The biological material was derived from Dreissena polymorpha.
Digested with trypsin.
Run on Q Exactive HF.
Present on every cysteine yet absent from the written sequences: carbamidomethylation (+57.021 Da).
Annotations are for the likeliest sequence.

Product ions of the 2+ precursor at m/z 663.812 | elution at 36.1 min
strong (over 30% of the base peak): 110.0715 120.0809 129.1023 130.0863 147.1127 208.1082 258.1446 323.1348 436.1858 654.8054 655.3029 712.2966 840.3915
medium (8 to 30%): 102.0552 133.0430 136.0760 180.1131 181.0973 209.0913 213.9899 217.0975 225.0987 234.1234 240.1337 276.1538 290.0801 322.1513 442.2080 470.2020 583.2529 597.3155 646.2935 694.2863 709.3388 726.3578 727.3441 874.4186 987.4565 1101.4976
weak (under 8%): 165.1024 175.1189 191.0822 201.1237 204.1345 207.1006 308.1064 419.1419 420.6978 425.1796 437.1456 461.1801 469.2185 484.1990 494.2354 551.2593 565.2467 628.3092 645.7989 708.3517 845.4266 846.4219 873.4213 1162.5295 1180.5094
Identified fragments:
| m/z | ion |
|---|---|
| 147.1127 | y(1) |
| 276.1538 | y(2) |
| 436.1858 | y(3) |
| 583.2529 | y(4) |
| 712.2966 | y(5) |
| 840.3915 | y(6) |
| 420.6978 | y(6)^2 |
| 987.4565 | y(7) |
| 494.2354 | y(7)^2 |
| 1101.4976 | y(8) |
| 551.2593 | y(8)^2 |
| 1180.5094 | b(9) |
| 129.1023 | y(1)-H2O |
| 130.0863 | y(1)-NH3 |
| 258.1446 | y(2)-H2O |
| 565.2467 | y(4)-H2O |
| 694.2863 | y(5)-H2O |
| 208.1082 | b(2)-H2O |
| 209.0913 | b(2)-NH3 |
| 322.1513 | b(3)-H2O |
| 323.1348 | b(3)-NH3 |
| 469.2185 | b(4)-H2O |
| 470.2020 | b(4)-NH3 |
| 597.3155 | b(5)-H2O |
| 726.3578 | b(6)-H2O |
| 727.3441 | b(6)-NH3 |
| 873.4213 | b(7)-H2O |
| 874.4186 | b(7)-NH3 |
| 654.8054 | p-H2O^2 |
| 655.3029 | p-NH3^2 |
| 290.0801 | CE internal |
| 308.1064 | FC internal |
| 437.1456 | EFC internal |
| 102.0552 | E immonium |
| 120.0809 | F immonium |
| 133.0430 | C(cam) immonium |
Potential peptides: {"QPNFKEFCEK": "near certain"}
Formula: C59H87N15O18S
Calculated monoisotopic mass: 1325.6074 Da
Matched intensity: 77%
Cleavages seen: 8 of 9
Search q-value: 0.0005
Source protein: Arginine kinase (DPMN_045310, A0A9D4I1A3)
Neutral mass: 1325.609 Da
Stretches of unproven order: Q1-P2